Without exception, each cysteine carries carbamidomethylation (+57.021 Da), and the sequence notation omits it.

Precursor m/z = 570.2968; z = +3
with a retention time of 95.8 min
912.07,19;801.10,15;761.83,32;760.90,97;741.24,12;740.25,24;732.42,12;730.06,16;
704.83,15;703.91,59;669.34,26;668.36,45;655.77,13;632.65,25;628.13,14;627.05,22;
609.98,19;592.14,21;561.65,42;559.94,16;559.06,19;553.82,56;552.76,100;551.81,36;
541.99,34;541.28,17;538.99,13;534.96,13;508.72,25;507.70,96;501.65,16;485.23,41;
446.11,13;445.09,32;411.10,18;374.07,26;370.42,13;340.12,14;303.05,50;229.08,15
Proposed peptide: GMPLEVITEFFAAGAR
ID confidence: confident, 99%
Mods: none | Elemental formula: C78H121N19O22S | Precursor mass error: +1.8 ppm | Matched intensity: 45% | Observed mass: 1707.869 Da | Order taken from the database: G1-M2, P3-L4, E5-V6, T8-F10, A15-R16
Marked peaks: 303.05 (y3); 374.07 (y4); 445.09 (y5); 485.23 (y9^2+); 541.99 (y10^2+); 559.06 (b10^2+); 592.14 (y6); 627.05 (b6); 632.65 (b11^2+); 655.77 (y12^2+); 668.36 (b12^2+); 703.91 (b13^2+); 732.42 (b14^2+); 740.25 (b7); 741.24 (b7 isotope); 760.90 (y14^2+)

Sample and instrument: Proteins were proteolysed with trypsin. Fragmentation | CID. The fragment scans are low resolution (about ±0.5 m/z).